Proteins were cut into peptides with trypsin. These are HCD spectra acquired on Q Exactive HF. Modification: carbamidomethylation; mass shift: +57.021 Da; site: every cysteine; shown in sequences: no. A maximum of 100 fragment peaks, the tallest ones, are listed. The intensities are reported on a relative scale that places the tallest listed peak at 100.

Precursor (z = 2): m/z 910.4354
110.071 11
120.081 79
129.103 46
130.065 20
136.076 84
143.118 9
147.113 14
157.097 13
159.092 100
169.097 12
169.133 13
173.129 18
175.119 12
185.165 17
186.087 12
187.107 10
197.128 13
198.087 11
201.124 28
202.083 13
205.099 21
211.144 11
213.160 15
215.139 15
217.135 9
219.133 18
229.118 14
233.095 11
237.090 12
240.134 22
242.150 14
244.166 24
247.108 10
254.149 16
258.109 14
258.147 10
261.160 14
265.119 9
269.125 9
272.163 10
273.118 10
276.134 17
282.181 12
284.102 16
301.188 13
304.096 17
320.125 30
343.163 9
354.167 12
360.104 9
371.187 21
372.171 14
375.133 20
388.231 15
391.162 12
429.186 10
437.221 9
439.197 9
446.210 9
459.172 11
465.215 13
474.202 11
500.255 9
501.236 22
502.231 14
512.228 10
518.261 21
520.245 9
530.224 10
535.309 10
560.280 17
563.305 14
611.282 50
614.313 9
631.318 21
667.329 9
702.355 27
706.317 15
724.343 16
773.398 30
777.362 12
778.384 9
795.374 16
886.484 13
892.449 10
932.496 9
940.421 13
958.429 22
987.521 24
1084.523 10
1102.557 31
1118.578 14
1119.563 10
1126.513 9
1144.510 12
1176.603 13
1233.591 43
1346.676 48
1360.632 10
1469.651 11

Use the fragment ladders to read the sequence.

Taking the precursor at m/z 910.4354 with its charge of 2+, we get a neutral mass of 1818.856 Da.

The y series is read from the C-terminus and starts from water plus a proton (19.018):
y1 175.119: +156.101 = R
y3 388.231: +213.112 = a gap that fits G + R, or N + V (order open)
y5 560.280: +172.049 = a gap that fits D + G (order open)
y6 631.318: +71.038 = A
y7 702.355: +71.037 = A
y8 773.398: +71.043 = A
y9 886.484: +113.086 = L/I
y10 987.521: +101.037 = T
y11 1102.557: +115.036 = D
y12 1233.591: +131.034 = M
y13 1346.676: +113.085 = L/I
Spacing between the final y ion and MH+: 473.19 = a gap (residues unknown)

Stepping through the b ions from the N-terminus, beginning from a proton (1.007):
b 304.096: +303.089 = a gap (residues unknown)
b 375.133: +71.037 = A
b 474.202: +99.069 = V

Reading, N- to C-terminus: <gap 303.089>AVLMDTLAAA<gap 172.049><gap 213.112>R (unresolved stretches are given as masses). Mass does not tell L from I, so L stands for either.

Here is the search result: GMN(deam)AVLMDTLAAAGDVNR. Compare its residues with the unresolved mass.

The gap of 303.089 is GMN(deam), calculated 303.089.
The gap of 172.049 is GD, calculated 172.048.
The gap of 213.112 is VN, calculated 213.111.
Total: 1818.860 Da calculated, 1818.856 Da from the precursor.

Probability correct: 98%
Annotation: 175.119 is y1, 388.231 is y3, 560.280 is y5, 631.318 is y6, 702.355 is y7, 773.398 is y8, 886.484 is y9, 987.521 is y10, 1102.557 is y11, 1233.591 is y12, 1346.676 is y13, 304.096 is b3, 375.133 is b4, 474.202 is b5, 446.210 is a5